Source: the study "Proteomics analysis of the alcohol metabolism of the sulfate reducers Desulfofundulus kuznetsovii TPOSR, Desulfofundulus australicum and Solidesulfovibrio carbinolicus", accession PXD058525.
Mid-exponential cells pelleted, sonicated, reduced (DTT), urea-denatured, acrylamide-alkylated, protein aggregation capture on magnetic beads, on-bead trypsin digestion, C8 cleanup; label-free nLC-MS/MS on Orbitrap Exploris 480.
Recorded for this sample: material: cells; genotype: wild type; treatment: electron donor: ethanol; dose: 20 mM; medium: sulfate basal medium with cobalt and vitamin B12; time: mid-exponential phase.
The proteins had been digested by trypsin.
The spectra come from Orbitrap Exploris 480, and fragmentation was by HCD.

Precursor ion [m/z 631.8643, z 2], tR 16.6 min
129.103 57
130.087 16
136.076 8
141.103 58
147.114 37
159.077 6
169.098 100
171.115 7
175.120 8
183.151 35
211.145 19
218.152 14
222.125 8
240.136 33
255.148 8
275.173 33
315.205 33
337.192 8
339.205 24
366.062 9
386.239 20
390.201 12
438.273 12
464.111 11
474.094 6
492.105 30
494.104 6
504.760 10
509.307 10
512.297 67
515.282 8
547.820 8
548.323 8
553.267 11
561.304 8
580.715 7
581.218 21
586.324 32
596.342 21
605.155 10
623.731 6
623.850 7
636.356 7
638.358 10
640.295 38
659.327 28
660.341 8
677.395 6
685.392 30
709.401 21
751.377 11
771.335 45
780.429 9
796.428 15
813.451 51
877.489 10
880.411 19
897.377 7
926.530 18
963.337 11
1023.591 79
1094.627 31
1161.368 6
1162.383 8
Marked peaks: 129.103 -> y1-H2O; 130.087 -> y1-NH3; 141.103 -> a2; 147.114 -> y1; 169.098 -> b2; 171.115 -> int(VA); 183.151 -> int(PI-CO); 211.145 -> int(PI); 218.152 -> y2; 222.125 -> b3-H2O; 240.136 -> b3; 315.205 -> y3; 337.192 -> b4; 339.205 -> int(PIQ); 386.239 -> y4; 438.273 -> int(PIQV); 512.297 -> y10^2+; 515.282 -> y5; 547.820 -> y11^2+; 548.323 -> y11^2+ M+1; 561.304 -> b6-NH3; 586.324 -> y6; 596.342 -> y12^2+; 638.358 -> int(PIQVAE); 677.395 -> b7; 685.392 -> y7; 796.428 -> y8-NH3; 813.451 -> y8; 877.489 -> b9; 926.530 -> y9; 1023.591 -> y10; 1094.627 -> y11
Rank 1: APAPIQVAEAPAK, probability 99%
Theoretical neutral mass: 1261.7030 Da
Precursor error: +8.7 ppm
Cleavages seen: 12 of 12
Stretches of unproven order: none